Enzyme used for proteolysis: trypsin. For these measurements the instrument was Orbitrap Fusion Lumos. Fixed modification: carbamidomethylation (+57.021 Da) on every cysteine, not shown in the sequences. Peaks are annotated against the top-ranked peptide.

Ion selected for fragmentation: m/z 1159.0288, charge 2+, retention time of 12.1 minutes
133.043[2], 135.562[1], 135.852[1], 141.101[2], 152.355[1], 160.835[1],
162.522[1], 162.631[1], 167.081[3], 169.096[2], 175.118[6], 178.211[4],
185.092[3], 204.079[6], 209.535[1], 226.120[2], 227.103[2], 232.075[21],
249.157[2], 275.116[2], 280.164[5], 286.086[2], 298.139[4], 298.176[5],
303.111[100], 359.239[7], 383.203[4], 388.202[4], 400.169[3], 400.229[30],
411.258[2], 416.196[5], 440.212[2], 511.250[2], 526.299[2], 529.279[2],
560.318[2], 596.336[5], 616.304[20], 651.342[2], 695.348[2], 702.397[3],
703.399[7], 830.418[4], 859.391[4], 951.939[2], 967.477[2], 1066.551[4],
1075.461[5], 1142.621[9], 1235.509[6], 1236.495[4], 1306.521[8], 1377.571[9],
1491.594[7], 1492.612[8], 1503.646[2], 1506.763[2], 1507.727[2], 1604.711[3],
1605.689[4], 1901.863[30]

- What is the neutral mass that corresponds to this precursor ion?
  Result 2316.043 Da; calc: (m/z − 1.00728) × 2.

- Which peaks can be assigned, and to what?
  y1 +R 175.118
y4 +PGA 400.229
y5 +E 529.279
y6 +S 616.304
y8 +QD 859.391
y10 +SE 1075.461
y11 +C 1235.509
y12 +A 1306.521
y13 +A 1377.571
y14 +N 1491.594
y15 +L 1604.711
y18 +PSL 1901.863
b2 +CA 232.075
b3 +A 303.111
b4 +I 416.196
y4-NH3 383.203
b7-H2O 695.348
a1 133.043
a2 204.079
a3 275.116
a4 388.202
int PS-H2O 167.081
int PS 185.092
int PGA 226.120
int EP 227.103
int IPS-H2O 280.164
int IPS 298.176
int IPSL 411.258
int PSLLNA 596.336

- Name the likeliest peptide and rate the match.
  CAAIPSLLNAACSEQDSEPGAR
ID confidence: secure

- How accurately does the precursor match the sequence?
  The deviation from the calculated m/z of 1159.0310 is -1.9 ppm.

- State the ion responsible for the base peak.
  The ion b3 gives the peak at m/z 303.111; it corresponds to the first 3 residues (CAA), charge 1+.

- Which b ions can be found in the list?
  b2, b3 and b4.